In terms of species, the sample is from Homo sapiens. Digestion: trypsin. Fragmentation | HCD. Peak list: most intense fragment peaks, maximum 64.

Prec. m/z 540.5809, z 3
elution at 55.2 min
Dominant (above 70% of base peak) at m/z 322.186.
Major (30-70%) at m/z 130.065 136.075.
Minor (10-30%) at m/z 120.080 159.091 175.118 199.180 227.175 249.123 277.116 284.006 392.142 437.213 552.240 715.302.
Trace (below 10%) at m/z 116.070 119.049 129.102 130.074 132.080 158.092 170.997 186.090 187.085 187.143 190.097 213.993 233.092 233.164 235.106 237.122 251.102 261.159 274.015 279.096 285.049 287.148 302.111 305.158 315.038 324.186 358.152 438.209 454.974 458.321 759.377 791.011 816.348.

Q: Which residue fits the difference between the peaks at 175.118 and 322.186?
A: For a gap of 147.068, the match is phenylalanine (F), with residue mass 147.068.

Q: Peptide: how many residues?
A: Residue count: 12.

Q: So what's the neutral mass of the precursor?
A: 1618.721 Da; that is (m/z − 1.00728) times 3.

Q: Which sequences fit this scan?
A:
* LLFEDWTYDDFR | 99%

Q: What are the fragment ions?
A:
- 175.118: y1 +R
- 322.186: y2 +F
- 437.213: y3 +D
- 552.240: y4 +D
- 715.302: y5 +Y
- 358.152: y5++
- 816.348: y6 +T
- 227.175: b2 +LL
- 158.092: y1-NH3
- 305.158: y2-NH3
- 199.180: a2
- 233.164: int. LF-CO
- 249.123: int. FE-CO
- 251.102: int. YD-CO
- 261.159: int. LF
- 277.116: int. FE
- 279.096: int. YD
- 302.111: int. DW
- 392.142: int. FED
- 120.080: Imm-F
- 136.075: Imm-Y
- 159.091: Imm-W

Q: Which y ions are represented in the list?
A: y1, y2, y3, y4, y5 and y6.

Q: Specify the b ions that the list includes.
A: b2.

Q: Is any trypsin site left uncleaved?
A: No, none.